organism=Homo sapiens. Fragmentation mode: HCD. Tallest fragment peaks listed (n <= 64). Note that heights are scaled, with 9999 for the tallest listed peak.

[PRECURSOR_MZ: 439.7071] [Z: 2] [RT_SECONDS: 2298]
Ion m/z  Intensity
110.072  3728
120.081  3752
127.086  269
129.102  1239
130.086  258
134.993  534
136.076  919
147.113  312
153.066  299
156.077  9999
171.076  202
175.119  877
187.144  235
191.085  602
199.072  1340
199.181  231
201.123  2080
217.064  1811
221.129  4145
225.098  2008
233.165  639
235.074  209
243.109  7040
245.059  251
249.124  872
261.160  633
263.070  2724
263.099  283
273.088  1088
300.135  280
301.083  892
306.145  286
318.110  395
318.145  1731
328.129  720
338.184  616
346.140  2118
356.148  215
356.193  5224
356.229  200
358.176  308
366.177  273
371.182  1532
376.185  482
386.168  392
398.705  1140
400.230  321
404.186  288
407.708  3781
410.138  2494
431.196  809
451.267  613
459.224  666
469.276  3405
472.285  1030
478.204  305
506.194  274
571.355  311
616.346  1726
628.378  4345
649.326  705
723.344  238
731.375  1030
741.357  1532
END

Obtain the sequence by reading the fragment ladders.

Taking the precursor at m/z 439.7071 with its charge of 2+, we get a neutral mass of 877.400 Da.

y series from the C-terminal end, starting value H2O + H+ (19.018):
y1 156.077: +137.059 = H
y2 243.109: +87.032 = S
y3 356.193: +113.084 = L/I
y4 469.276: +113.083 = L/I
y5 616.346: +147.070 = F
y6 731.375: +115.029 = D
Gap between the last y ion and the whole peptide (MH+): 147.03 = M(+15.99)

b ladder (N-terminus first), start = proton (1.007):
b2 263.070: +262.063 = a gap, perhaps D + M(+15.99), or M + M
b3 410.138: +147.068 = F
b? 723.344: +313.206 = unidentified residues
The gap from the last b ion to the whole peptide (MH+, less water) is 137.05, which corresponds to H

With a calculated mass of 877.400 Da, M[Oxidation]DFILSH is the matched peptide. The steps do not tell L from I, so the letters chosen there are not shown by the ladders.

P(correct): 0.99
Annotated peaks: 110.072 [imm(H)], 120.081 [imm(F)], 156.077 [y1], 199.072 [b2-CH4SO], 201.123 [LS internal], 225.098 [y2-H2O], 233.165 [FI-CO internal], 235.074 [a2], 243.109 [y2], 245.059 [b2-H2O], 261.160 [FI internal], 263.070 [b2], 338.184 [y3-H2O], 346.140 [b3-CH4SO], 356.193 [y3], 376.185 [DFI internal], 407.708 [prec-CH4SO^2], 410.138 [b3], 431.196 [prec-NH3^2], 451.267 [y4-H2O], 459.224 [b4-CH4SO], 469.276 [y4], 616.346 [y5], 723.344 [b6], 731.375 [y6]